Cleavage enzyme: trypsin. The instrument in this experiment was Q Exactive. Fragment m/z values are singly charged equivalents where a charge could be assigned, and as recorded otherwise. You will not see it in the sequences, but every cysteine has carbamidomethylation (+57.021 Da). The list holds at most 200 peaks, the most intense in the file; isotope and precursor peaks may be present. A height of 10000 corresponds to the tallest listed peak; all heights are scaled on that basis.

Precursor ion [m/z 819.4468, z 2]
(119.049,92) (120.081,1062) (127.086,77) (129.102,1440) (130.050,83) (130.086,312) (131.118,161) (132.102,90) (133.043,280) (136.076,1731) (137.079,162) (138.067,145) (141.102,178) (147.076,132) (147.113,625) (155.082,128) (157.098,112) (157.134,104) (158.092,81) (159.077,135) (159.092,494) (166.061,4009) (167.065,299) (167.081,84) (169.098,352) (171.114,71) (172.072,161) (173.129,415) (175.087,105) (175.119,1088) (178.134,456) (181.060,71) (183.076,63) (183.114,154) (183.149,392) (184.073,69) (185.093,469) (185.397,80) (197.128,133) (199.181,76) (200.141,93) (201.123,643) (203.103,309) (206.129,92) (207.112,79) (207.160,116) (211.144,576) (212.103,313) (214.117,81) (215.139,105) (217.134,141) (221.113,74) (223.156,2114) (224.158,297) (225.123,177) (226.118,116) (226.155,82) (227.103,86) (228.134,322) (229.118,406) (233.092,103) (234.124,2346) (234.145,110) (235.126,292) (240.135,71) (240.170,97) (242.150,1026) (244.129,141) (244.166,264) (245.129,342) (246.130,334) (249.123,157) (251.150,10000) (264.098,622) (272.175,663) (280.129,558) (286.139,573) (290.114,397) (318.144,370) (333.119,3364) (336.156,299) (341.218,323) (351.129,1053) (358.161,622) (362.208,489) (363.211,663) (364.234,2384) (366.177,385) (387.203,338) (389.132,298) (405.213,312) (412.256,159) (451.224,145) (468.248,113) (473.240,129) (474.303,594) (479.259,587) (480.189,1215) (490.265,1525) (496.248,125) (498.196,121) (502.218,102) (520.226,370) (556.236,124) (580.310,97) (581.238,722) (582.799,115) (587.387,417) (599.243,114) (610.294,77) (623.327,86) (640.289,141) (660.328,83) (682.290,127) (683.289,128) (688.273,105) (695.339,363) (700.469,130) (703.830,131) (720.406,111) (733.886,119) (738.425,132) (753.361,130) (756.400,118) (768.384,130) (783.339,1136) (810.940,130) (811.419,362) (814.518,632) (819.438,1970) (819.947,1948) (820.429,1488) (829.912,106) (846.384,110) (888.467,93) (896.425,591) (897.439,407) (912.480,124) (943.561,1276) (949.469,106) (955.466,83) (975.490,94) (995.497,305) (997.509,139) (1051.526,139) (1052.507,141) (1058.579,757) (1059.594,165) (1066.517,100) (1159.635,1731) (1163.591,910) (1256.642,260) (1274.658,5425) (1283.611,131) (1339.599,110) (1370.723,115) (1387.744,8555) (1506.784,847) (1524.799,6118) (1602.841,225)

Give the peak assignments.
175.119: y1 | 474.303: y4 | 587.387: y5 | 700.469: y6 | 814.518: y7 | 943.561: y8 | 1058.579: y9 | 1159.635: y10 | 1274.658: y11 | 1387.744: y12 | 1524.799: y13 | 251.150: b2 | 364.234: b3 | 479.259: b4 | 580.310: b5 | 695.339: b6 | 582.799: b10 2+ | 158.092: y1-NH3 | 1256.642: y11-H2O | 1370.723: y12-NH3 | 1506.784: y13-H2O | 223.156: a2 | 810.940: precursor-NH3 2+ | 173.129: internal-LS-CO | 183.114: internal-LS-H2O | 200.141: internal-NL-CO | 201.123: internal-LS | 228.134: internal-NL | 229.118: internal-LD | 341.218: internal-NLL | 366.177: internal-HLD | 224.158: a2 13C

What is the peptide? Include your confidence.
IHLDTDENLLSVIR
Conf.: 0.99